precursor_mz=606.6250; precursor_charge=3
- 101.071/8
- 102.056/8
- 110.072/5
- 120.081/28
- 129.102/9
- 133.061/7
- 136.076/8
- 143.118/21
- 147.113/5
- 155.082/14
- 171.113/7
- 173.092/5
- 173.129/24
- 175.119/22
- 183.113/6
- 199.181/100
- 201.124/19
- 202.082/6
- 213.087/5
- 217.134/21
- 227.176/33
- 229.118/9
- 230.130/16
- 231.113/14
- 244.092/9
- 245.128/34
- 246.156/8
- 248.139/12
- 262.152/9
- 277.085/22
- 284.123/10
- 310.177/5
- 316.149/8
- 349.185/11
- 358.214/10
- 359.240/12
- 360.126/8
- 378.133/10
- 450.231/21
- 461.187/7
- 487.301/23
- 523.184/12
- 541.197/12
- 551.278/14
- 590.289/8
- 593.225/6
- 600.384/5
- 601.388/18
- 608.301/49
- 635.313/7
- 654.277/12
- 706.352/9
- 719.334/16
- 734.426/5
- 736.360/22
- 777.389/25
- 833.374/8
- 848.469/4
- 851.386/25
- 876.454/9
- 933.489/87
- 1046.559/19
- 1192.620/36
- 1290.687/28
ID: M(ox)ETYILSLDQGTTSSR
Confidence: 0.99
Elemental formula: C75H124N20O30S
Theoretical neutral mass: 1816.8513 Da
Precursor mass error: +1.0 ppm
Share of listed intensity explained: 30%
Bonds covered: 12 of 15
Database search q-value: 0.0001
Precursor neutral mass: 1816.853 Da
Marked peaks: 175.119 (y1); 262.152 (y2); 349.185 (y3); 450.231 (y4); 551.278 (y5); 608.301 (y6); 736.360 (y7); 851.386 (y8); 277.085 (b2); 378.133 (b3); 541.197 (b4); 654.277 (b5); 590.289 (y6-H2O); 719.334 (y7-NH3); 833.374 (y8-H2O); 213.087 (b2-CH4SO); 360.126 (b3-H2O); 523.184 (b4-H2O); 316.149 (int. SLD); 101.071 (immonium Q); 102.056 (immonium E); 136.076 (immonium Y)

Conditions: Origin (species): Bacillus subtilis subsp. subtilis str. 168. Peptides were produced with trypsin as the protease. Instrument of acquisition: Q Exactive.